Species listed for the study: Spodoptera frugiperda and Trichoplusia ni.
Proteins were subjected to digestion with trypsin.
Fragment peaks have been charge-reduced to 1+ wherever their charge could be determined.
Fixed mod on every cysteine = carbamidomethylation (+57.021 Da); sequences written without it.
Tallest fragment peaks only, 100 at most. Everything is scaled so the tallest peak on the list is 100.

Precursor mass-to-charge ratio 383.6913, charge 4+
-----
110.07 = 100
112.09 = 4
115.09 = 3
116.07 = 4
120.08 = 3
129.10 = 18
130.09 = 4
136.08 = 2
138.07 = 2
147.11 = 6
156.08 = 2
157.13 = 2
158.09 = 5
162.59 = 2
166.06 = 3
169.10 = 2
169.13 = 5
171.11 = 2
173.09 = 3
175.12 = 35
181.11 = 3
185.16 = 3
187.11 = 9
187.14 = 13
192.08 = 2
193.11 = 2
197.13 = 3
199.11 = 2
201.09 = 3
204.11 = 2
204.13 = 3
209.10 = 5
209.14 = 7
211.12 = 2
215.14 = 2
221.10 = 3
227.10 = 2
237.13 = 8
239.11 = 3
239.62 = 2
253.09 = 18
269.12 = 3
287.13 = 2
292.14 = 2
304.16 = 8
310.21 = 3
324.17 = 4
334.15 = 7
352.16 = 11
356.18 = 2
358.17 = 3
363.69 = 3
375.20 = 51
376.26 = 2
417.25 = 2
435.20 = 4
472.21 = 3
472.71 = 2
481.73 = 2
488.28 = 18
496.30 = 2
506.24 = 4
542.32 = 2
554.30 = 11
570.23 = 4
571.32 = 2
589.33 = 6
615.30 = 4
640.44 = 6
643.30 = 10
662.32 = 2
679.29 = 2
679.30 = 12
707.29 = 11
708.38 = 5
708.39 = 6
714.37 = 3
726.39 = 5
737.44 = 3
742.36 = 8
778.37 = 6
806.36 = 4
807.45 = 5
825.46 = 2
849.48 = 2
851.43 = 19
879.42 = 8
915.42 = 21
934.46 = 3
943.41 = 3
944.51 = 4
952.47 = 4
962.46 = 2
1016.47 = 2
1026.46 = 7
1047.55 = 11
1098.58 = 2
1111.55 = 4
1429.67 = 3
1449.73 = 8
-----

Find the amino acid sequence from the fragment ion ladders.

At charge 4+, a precursor m/z of 383.6913 gives a neutral mass of 1530.736 Da.

y series, reading in from the C-terminus, initial value water plus a proton (19.018):
y1 175.12: +156.10 = R
y2 304.16: +129.04 = E
y3 375.20: +71.04 = A
y4 488.28: +113.08 = L/I
y5 589.33: +101.05 = T
y6 726.39: +137.06 = H
y7 825.46: +99.07 = V
From the last y ion up to MH+: 706.28 = a stretch that the mass alone does not identify

b ladder as read from the N-terminus, with a proton (1.007) as the base:
b2 253.09: +252.08 = maybe D + H; order not shown
b3 352.16: +99.07 = V
b5 570.23: +218.07 = maybe A + M(+15.99), or M + S; order not shown
b6 707.29: +137.06 = H
b7 806.36: +99.07 = V
b8 943.41: +137.05 = H

Combined: <gap 252.08>V<gap 218.07>HVHTLAER. These steps give only the mass of each gap. L is written for L/I.

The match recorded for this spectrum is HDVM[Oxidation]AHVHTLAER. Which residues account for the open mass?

252.08: HD, 252.086 by calculation
218.07: M[Oxidation]A, 218.073 by calculation
Its calculated mass is 1530.736 Da, and the precursor gives 1530.736.

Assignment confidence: very strong
Annotated peaks: y1 175.12; y2 304.16; y3 375.20; y4 488.28; y5 589.33; y6 726.39; y6^2 363.69; y7 825.46; b2 253.09; b3 352.16; b5 570.23; b6 707.29; b7 806.36; b8 943.41; y1-NH3 158.09; y2-NH3 287.13; y3-NH3 358.17; y5-H2O 571.32; y6-H2O 708.38; y7-H2O 807.45; y8-H2O 944.51; b3-H2O 334.15; b4-CH4SO 435.20; b5-CH4SO 506.24; b6-CH4SO 643.30; b7-CH4SO 742.36; b8-CH4SO 879.42; b9-H2O 1026.46; a3 324.17; a6 679.29; a7 778.37; a8 915.42; internal-AE-CO 173.09; internal-AH-CO 181.11; internal-TL-CO 187.14; internal-TL-H2O 197.13; internal-AE 201.09; internal-AH 209.10; internal-HV-CO 209.14; internal-HT-CO 211.12; internal-TL 215.14; internal-HT-H2O 221.10; internal-HV 237.13; internal-HT 239.11; Imm-H 110.07; Imm-R-NH3 112.09